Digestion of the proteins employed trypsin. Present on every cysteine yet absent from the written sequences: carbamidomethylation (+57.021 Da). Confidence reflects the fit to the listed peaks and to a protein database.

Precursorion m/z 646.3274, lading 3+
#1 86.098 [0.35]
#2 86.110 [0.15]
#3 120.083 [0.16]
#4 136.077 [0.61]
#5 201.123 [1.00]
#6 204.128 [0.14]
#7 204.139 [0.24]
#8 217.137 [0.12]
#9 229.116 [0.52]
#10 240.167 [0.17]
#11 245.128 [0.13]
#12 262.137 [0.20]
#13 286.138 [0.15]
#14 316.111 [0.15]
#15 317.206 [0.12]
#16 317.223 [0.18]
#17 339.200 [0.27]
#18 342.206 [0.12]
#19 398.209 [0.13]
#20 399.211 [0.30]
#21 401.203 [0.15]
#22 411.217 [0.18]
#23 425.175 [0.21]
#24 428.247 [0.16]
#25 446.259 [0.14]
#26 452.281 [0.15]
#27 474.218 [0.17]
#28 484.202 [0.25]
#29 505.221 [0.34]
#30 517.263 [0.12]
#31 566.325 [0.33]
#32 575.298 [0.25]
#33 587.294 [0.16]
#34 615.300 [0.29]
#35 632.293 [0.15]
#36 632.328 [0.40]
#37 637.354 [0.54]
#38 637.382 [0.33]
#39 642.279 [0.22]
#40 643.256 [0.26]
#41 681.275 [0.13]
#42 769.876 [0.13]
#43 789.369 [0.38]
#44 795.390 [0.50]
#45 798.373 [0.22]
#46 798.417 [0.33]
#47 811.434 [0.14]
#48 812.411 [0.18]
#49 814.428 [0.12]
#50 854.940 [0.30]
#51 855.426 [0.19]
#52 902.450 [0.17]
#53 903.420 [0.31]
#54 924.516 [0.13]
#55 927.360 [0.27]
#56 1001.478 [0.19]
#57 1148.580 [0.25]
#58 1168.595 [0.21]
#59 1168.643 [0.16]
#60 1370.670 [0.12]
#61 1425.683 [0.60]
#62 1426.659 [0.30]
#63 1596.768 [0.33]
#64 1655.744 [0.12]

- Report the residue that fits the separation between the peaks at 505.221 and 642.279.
  The gap is 137.058, which matches histidine (H), residue mass 137.059.

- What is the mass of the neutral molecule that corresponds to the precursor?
  By the relation M = (m/z − 1.00728) × 3, M is 1935.960 Da.

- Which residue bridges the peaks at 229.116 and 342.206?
  Gap: 113.090 | Match: leucine or isoleucine (L/I) | Residue mass: 113.084

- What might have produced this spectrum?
  DLLGIGGYFVLFHNEDK (confidence 0.99)

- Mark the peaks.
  {"86.098": "immonium L/I", "120.083": "immonium F", "136.077": "immonium Y", "201.123": "a2", "229.116": "b2", "262.137": "y2", "342.206": "b3", "505.221": "y4", "642.279": "y5", "769.876": "y13^2", "854.940": "y15^2", "902.450": "y7", "1148.580": "y9", "1425.683": "y12"}

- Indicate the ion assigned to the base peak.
  The peak at m/z 201.123 is assigned to a2, which represents the first 2 residues (DL), charge 1+, minus CO.

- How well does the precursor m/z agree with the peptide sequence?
  Since the calculated m/z is 646.3316, the error works out to -6.5 ppm.